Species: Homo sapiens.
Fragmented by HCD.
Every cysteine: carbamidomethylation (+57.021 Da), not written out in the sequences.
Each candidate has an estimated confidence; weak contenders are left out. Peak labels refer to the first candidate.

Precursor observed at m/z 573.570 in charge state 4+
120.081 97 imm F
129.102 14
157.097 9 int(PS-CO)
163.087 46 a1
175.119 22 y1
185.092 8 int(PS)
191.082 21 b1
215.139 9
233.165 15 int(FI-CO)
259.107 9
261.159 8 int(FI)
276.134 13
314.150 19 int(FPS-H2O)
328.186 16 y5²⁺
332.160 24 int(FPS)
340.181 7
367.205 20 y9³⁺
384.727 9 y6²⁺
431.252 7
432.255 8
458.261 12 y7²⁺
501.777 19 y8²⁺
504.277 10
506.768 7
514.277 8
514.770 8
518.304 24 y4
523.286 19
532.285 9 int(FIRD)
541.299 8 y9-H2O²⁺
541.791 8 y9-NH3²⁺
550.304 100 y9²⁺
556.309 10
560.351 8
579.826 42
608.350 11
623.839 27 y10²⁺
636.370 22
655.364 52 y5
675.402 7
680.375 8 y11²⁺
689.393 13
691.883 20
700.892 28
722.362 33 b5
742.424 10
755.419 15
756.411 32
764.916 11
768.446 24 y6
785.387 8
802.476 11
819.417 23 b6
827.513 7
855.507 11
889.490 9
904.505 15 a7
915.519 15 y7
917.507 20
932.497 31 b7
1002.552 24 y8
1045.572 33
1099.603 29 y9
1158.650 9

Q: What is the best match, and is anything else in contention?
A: (carb)-FFIRDPILFPSFIHSQKR
Match confidence: very high, 99%
Not ruled out: n/a

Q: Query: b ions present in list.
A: b1, b5, b6 and b7.

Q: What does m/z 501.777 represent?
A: m/z 501.777 is y8²⁺: the last 8 residues (SFIHSQKR), charge 2+.